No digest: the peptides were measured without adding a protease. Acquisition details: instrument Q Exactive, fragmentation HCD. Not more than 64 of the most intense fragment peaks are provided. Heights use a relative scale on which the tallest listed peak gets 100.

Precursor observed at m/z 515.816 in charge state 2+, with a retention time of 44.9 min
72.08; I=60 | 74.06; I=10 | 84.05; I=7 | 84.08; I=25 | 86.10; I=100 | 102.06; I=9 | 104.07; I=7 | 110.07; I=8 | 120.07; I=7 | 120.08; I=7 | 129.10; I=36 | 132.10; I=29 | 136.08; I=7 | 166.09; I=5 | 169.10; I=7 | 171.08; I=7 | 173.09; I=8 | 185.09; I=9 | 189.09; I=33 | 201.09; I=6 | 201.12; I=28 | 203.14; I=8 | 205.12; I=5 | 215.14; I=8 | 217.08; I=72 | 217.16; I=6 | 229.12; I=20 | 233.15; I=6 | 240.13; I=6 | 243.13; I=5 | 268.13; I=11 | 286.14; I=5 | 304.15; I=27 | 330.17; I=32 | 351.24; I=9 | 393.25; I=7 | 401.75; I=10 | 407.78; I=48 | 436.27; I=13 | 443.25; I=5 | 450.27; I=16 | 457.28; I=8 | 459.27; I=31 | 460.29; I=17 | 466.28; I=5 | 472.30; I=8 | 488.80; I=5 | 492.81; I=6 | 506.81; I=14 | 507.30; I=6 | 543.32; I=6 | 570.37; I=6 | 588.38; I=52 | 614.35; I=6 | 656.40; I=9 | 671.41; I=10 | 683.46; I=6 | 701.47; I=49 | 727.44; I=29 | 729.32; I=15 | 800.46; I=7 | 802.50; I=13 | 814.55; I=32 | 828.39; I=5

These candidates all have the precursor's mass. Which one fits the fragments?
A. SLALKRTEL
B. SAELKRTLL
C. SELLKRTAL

Select C (SELLKRTAL). Totals of matched b and y ions: 4 for A, 3 for B and 13 for C.

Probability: 99%
Fragment annotation: 74.06 -> imm. T, 84.05 -> imm. E-H2O, 84.08 -> imm. K-NH3, 86.10 -> imm. L/I, 102.06 -> imm. E, 132.10 -> y1, 173.09 -> int TA, 189.09 -> a2, 203.14 -> y2, 215.14 -> int EL-CO, 217.08 -> b2, 243.13 -> int EL, 330.17 -> b3, 351.24 -> y6^2, 407.78 -> y7^2, 443.25 -> b4, 450.27 -> b8^2, 460.29 -> y4, 472.30 -> y8^2, 506.81 -> prec-H2O^2, 507.30 -> prec-NH3^2, 570.37 -> y5-H2O, 588.38 -> y5, 683.46 -> y6-H2O, 701.47 -> y6, 814.55 -> y7